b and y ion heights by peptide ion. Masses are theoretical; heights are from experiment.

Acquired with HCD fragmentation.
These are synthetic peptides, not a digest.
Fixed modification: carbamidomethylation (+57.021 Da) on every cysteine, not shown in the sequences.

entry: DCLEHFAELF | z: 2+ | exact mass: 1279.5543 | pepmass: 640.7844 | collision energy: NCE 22
#Peak m/z,rel_int,ion
1115.483,57,b9
1005.504,7,y8
1002.399,100,b8
892.420,3,y7
873.356,14,b7
802.319,5,b6
763.377,2,y6
655.250,3,b5
558.245,46,b9(2+)
518.192,1,b4
501.703,36,b8(2+)
437.182,3,b7(2+)
408.213,4,y3
389.149,2,b3
279.170,43,y2
276.065,9,b2
166.086,73,y1

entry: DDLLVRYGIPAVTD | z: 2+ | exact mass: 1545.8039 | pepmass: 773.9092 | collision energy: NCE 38
#Peak m/z,rel_int,ion
1312.726,21,b12
1213.658,52,b11
1090.589,13,y10
1045.568,100,b9
991.521,7,y9
932.484,56,b8
712.399,36,b6
502.251,34,y5
457.229,12,b4
344.145,24,b3
334.161,7,y3
235.092,86,y2
231.061,19,b2
134.045,16,y1

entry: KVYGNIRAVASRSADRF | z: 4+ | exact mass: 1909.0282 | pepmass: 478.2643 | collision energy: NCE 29
#Peak m/z,rel_int,ion
594.652,90,y16(3+)
562.298,32,b5
561.629,100,y15(3+)
507.274,10,y14(3+)